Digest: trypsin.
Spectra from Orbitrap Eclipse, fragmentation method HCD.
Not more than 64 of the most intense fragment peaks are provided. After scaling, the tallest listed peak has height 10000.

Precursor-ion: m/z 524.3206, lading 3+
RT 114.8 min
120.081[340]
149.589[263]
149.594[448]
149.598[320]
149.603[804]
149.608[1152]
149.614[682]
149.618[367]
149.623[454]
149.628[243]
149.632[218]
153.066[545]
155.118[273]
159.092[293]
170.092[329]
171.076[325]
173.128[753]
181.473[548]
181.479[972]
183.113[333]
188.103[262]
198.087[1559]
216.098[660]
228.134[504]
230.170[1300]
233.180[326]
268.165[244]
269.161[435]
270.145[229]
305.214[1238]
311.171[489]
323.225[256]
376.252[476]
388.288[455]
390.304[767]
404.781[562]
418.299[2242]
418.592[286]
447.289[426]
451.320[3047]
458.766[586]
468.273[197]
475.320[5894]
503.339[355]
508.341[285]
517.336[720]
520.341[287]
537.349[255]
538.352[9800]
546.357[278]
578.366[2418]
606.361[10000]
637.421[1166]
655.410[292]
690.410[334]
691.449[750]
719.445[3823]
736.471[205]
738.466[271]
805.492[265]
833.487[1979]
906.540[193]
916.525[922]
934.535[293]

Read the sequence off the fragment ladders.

The neutral mass of the precursor (m/z 524.3206, 3+) is 1569.940 Da.

y ladder as read from the C-terminus, with water plus a proton (19.018) as the base:
y1 451.320: +432.302 = K(+304.21)
y2 538.352: +87.032 = S
y3 637.421: +99.069 = V
y4 738.466: +101.045 = T
The last y ion falls 832.48 short of MH+, which corresponds to an unassigned stretch

Series: b; read from: N-terminus; start: a proton (1.007):
b1 418.299: +417.292 = L/I with the terminal +304.21
b2 475.320: +57.021 = G
b3 606.361: +131.041 = M
b4 719.445: +113.084 = L/I
b5 833.487: +114.042 = N
b6 934.535: +101.048 = T
Step from the final b ion to the whole peptide (MH+ - H2O): 618.40 = an unassigned stretch

The match is the peptide (+304.21)-LGMLNTVSK(+304.21). Its calculated mass is 1569.941 Da. These steps cannot tell L from I.

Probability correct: 0.99
Fragment matches: 188.10 internal NT-CO, 198.09 internal NT-H2O, 216.10 internal NT, 228.13 internal LN, 305.21 cleaved tag, 390.30 a1, 418.30 b1, 451.32 y1, 475.32 b2, 520.34 y2-H2O, 538.35 y2, 578.37 a3, 606.36 b3, 637.42 y3, 691.45 a4, 719.45 b4, 738.47 y4, 805.49 a5, 833.49 b5, 906.54 a6, 916.53 b6-H2O, 934.54 b6